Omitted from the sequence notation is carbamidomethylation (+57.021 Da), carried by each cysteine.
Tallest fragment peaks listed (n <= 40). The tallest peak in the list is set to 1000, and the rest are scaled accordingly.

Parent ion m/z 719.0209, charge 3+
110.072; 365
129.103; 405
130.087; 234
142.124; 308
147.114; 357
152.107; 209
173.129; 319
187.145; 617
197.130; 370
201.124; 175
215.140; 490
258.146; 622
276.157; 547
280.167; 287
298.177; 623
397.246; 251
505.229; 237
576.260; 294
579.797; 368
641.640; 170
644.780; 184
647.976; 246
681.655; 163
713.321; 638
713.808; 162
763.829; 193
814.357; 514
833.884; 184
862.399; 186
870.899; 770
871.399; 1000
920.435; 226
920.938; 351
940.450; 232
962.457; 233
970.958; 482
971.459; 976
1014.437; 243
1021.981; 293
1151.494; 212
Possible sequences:
#1 LTTVLTTHHHWDHAGGN[Deamidated]EK - very strong
Elemental formula: C94H139N29O30 | Mass error: +7.7 ppm | Backbone bonds with an ion: 13 of 18 | Stretches of unproven order: L1-T2, T7-H8, W11-D12, G15-N17
Interpreted peaks: 110.072 is immonium H, 129.103 is y1-18, 130.087 is y1-17, 147.114 is y1, 173.129 is int(TV-28), 187.145 is a2, 197.130 is b2-18, 201.124 is int(TV), 215.140 is b2, 258.146 is y2-18, 276.157 is y2, 298.177 is b3-18, 397.246 is b4-18, 505.229 is y5, 576.260 is y6, 644.780 is y11^2+, 713.321 is y7, 763.829 is y13^2+, 814.357 is y14^2+, 870.899 is y15^2+, 871.399 is y15^2+ iso1, 920.435 is y16^2+, 920.938 is y16^2+ iso1, 940.450 is b17^2+, 970.958 is y17^2+, 971.459 is y17^2+ iso1, 1014.437 is y9, 1151.494 is y10

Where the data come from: The sample is from Homo sapiens. Experimental condition: method: Q Exactive, LC-MS/MS. Protease used: trypsin. Spectra were acquired by HCD fragmentation.